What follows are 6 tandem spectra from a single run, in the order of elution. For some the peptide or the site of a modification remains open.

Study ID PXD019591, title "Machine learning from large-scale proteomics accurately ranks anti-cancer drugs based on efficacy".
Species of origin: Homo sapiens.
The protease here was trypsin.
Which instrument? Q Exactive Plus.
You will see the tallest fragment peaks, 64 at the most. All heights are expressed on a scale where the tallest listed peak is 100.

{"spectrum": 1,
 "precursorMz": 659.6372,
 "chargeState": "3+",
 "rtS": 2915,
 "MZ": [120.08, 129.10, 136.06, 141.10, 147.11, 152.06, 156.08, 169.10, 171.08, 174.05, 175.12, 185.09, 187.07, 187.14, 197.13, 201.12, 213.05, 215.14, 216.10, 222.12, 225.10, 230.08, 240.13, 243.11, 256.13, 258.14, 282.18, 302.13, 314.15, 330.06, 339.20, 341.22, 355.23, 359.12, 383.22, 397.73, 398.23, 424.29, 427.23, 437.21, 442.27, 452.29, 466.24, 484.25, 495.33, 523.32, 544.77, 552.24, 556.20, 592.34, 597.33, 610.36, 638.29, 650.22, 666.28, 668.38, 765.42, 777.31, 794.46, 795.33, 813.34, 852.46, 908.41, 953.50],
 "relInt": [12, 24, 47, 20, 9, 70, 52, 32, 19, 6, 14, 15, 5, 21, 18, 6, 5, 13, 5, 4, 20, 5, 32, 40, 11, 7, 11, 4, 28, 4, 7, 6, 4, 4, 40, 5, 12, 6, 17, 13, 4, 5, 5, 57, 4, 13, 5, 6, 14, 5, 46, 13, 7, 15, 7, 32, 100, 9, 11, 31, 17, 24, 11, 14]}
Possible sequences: {"EKS[+79.9663]QDGGELTSPALGLASH": "99%"}
Molecular formula: C79H130N23O34P | Protein's organism: Homo sapiens | Stretches of unproven order: E1-K2, S3-L9
Interpreted peaks: y1 156.08, y2 243.11, y3 314.15, y4 427.23, y5 484.25, y6 597.33, y7 668.38, y8 765.42, y8^2+ 383.22, y9 852.46, y10 953.50, b2 258.14, y2-H2O 225.10, y5-H2O 466.24, b2-H2O 240.13, b5-H2O 650.22, b8-H3PO4 813.34, internal PA-CO 141.10, internal PA 169.10, internal SP 185.09, internal GE 187.07, internal LT-CO 187.14, internal LT-H2O 197.13, internal LT 215.14, internal DGG 230.08, internal SPA 256.13, internal PAL 282.18, internal PALG 339.20, internal ALGL 355.23, internal PALGL 452.29, internal PALGLA 523.32

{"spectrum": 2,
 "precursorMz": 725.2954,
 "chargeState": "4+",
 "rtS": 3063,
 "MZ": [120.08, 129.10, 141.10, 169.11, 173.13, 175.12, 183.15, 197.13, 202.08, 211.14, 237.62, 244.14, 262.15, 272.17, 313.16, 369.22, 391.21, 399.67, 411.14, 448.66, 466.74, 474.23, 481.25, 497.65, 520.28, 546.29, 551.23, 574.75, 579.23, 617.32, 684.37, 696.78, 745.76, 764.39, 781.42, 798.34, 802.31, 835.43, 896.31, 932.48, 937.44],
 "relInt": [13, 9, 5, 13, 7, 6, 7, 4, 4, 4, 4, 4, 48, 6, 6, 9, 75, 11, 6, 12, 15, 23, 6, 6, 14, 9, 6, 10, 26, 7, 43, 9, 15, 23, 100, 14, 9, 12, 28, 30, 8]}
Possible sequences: {"SRS[+79.9663]RS[+79.9663]PT[+79.9663]PPSS[+79.9663]AGLGSNSAPPIPDSR": "20%", "SRS[+79.9663]RS[+79.9663]PT[+79.9663]PPS[+79.9663]SAGLGSNSAPPIPDSR": "15%", "S[+79.9663]RS[+79.9663]RS[+79.9663]PT[+79.9663]PPSSAGLGSNSAPPIPDSR": "10%", "SRS[+79.9663]RS[+79.9663]PTPPS[+79.9663]S[+79.9663]AGLGSNSAPPIPDSR": "10%"}
Positional isomers that this scan does not fully resolve.
Interpreted peaks (best match): y1 175.12, y2 262.15, y4 474.23, y4^2+ 237.62, y6 684.37, y7 781.42, y7^2+ 391.21, b2 244.14, b3 411.14, y7-NH3 764.39, y8-NH3 835.43, b3-H3PO4 313.16, b7-H2O^2+ 497.65, b13-H3PO4^2+ 745.76, b14-H3PO4^2+ 802.31, internal PI-CO 183.15, internal SN 202.08, internal PI 211.14, internal PPIPD 520.28

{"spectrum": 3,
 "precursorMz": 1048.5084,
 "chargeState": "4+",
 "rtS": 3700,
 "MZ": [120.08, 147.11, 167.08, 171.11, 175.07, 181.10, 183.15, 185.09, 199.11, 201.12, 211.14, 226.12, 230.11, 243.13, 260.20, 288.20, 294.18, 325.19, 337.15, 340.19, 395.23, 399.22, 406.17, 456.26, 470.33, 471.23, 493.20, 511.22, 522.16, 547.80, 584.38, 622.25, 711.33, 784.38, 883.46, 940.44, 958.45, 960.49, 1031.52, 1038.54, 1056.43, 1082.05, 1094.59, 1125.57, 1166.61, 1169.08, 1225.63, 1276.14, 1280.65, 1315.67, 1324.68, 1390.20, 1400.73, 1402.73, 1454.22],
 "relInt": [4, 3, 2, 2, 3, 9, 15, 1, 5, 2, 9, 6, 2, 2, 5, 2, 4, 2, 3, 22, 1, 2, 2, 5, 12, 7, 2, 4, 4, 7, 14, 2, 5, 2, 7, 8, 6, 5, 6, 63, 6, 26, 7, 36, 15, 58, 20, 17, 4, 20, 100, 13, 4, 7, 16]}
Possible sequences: {"SSS[+79.9663]PTSSLTQPIEM[+15.9949]PTLSSSPTEERPTVGPGQQDNPLLK selected as M+1": "70%", "SSSPT[+79.9663]SSLTQPIEM[+15.9949]PTLSSSPTEERPTVGPGQQDNPLLK selected as M+1": "5%"}
Positional isomers that this scan does not fully resolve.
Interpreted peaks (best match): y1 147.11, y2 260.20, y4 470.33, y5 584.38, y11 1166.61, y19^2+ 1038.54, y20^2+ 1082.05, y21^2+ 1125.57, y22^2+ 1169.08, y23^2+ 1225.63, y24^2+ 1276.14, y25^2+ 1324.68, y25^3+ 883.46, b2 175.07, b10 1056.43, y25-H2O^2+ 1315.67, b5-H2O 522.16, b10-H3PO4 958.45, internal SP-H2O 167.08, internal PT-CO 171.11, internal PT-H2O 181.10, internal PI-CO 183.15, internal SP 185.09, internal PT 199.11, internal SL 201.12, internal PI 211.14, internal QP 226.12, internal TQ 230.11, internal IE 243.13, internal NPL 325.19, internal PIE 340.19, internal PTLS 399.22

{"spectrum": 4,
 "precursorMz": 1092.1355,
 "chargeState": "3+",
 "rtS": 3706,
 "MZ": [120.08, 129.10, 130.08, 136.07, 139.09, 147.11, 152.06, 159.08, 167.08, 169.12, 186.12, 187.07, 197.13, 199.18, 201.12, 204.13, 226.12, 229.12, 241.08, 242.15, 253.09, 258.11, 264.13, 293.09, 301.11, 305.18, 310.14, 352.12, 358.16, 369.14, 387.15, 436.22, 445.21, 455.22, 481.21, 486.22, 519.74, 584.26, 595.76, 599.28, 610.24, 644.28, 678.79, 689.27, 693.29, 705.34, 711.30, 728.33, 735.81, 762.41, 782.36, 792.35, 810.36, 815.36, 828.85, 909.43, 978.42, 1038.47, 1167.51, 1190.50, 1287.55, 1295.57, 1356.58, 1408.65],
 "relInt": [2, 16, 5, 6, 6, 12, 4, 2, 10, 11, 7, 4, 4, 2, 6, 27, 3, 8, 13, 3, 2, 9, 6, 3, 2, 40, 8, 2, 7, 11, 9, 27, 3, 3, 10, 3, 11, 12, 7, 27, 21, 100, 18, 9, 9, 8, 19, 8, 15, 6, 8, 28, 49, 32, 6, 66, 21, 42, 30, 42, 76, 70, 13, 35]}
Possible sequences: no peptide assigned

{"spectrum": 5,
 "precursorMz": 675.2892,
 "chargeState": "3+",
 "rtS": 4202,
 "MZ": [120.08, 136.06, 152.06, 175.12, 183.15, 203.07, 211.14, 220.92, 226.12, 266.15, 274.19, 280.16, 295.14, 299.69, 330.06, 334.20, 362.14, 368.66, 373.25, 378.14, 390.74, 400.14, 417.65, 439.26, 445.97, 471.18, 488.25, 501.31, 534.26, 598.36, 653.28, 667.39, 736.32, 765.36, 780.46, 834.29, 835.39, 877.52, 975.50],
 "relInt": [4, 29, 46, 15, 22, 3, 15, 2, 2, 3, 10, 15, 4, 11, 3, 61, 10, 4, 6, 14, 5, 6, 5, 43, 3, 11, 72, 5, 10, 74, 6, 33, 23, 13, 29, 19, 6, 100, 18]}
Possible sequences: {"SDS[+79.9663]QAS[+79.9663]LTVPLS[+79.9663]PQVVR": "55%", "SDS[+79.9663]QASLT[+79.9663]VPLS[+79.9663]PQVVR": "25%", "S[+79.9663]DSQAS[+79.9663]LTVPLS[+79.9663]PQVVR": "5%", "SDSQAS[+79.9663]LT[+79.9663]VPLS[+79.9663]PQVVR": "5%"}
Positional isomers that this scan does not fully resolve.
Protein's organism: Homo sapiens
Interpreted peaks (best match): y1 175.12, y2 274.19, y3 373.25, y4 501.31, y5 598.36, y5^2+ 299.69, y6 765.36, y8 975.50, y8^2+ 488.25, b2 203.07, y6-H3PO4 667.39, y6-H3PO4^2+ 334.20, y7-H3PO4 780.46, y7-H3PO4^2+ 390.74, y8-H3PO4 877.52, y8-H3PO4^2+ 439.26, b4-H3PO4 400.14, b5-H3PO4 471.18, internal PL-CO 183.15, internal PL 211.14, internal PQ 226.12, internal PLS[+79.9663] 378.14

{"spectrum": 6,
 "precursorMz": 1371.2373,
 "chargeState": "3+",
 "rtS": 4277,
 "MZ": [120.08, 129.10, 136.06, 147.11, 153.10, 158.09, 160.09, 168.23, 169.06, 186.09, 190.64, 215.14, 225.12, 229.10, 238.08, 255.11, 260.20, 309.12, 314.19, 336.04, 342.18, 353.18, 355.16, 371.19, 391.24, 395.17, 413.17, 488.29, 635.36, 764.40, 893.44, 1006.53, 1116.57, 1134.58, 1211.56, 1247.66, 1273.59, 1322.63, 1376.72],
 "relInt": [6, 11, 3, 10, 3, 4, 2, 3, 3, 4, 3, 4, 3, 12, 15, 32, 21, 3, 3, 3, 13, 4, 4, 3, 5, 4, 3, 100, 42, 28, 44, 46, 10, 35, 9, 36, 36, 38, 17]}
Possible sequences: {"NAS[+79.9663]ASFQELEDKKELS[+79.9663]EES[+79.9663]EDEELQLEEFPMLK": "20%", "NASAS[+79.9663]FQELEDKKELS[+79.9663]EES[+79.9663]EDEELQLEEFPMLK": "10%", "NAS[+79.9663]AS[+79.9663]FQELEDKKELS[+79.9663]EESEDEELQLEEFPMLK": "10%", "NAS[+79.9663]AS[+79.9663]FQELEDKKELSEES[+79.9663]EDEELQLEEFPMLK": "10%"}
Positional isomers that this scan does not fully resolve.
Interpreted peaks (best match): y1 147.11, y2 260.20, y3 391.24, y4 488.29, y5 635.36, y6 764.40, y7 893.44, y8 1006.53, y9 1134.58, y10 1247.66, y11 1376.72, b2 186.09, y1-H2O 129.10, y9-H2O 1116.57, b2-NH3 169.06, b3-H3PO4 255.11, b5-H3PO4 413.17, a2 158.09, internal PM 229.10, internal PML 342.18, internal QEL-H2O 353.18, internal QEL 371.19, imm F 120.08